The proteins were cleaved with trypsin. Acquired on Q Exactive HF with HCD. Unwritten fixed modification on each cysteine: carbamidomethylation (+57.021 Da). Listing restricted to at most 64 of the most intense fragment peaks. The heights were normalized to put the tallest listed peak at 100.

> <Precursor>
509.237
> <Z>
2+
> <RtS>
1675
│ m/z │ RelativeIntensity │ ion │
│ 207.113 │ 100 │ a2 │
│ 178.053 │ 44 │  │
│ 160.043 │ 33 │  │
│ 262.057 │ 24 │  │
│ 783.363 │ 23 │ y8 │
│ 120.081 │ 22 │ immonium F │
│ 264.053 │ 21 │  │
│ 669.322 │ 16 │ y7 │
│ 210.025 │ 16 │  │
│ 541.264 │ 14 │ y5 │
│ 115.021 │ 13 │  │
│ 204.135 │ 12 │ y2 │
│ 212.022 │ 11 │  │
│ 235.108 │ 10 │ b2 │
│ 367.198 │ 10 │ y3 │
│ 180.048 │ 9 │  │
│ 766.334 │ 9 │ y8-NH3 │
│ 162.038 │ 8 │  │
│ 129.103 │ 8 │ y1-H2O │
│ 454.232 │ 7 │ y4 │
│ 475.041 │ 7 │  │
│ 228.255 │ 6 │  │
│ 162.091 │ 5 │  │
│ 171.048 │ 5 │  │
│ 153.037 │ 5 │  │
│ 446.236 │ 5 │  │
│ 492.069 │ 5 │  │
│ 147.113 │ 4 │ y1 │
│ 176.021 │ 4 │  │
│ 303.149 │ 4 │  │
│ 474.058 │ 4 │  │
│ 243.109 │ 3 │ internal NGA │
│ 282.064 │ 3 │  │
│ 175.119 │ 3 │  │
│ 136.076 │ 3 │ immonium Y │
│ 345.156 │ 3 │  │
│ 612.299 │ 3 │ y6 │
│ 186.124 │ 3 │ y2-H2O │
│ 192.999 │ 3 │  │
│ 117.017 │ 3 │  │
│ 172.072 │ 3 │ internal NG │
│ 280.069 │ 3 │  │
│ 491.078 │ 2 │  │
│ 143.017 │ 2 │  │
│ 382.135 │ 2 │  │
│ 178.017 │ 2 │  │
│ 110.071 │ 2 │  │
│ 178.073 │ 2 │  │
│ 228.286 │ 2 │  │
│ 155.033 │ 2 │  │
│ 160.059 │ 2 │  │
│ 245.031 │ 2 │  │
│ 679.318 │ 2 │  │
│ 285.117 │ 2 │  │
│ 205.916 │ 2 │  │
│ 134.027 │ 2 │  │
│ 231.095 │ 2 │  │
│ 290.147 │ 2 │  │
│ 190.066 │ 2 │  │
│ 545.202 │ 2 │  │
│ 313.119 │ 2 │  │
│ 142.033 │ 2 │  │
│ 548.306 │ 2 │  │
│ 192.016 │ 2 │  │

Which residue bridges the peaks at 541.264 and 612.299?
The spacing of 71.035 matches alanine (A), whose residue mass is 71.037.

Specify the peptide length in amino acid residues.
It contains 10 residues.

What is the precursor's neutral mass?
Multiplying (m/z − 1.00728) by 2 gives a neutral mass of 1016.459 Da.

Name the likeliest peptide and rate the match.
  SFNGASSYGK (confidence 99%)

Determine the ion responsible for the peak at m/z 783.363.
m/z 783.363, ion y8, the last 8 residues (NGASSYGK), charge 1+.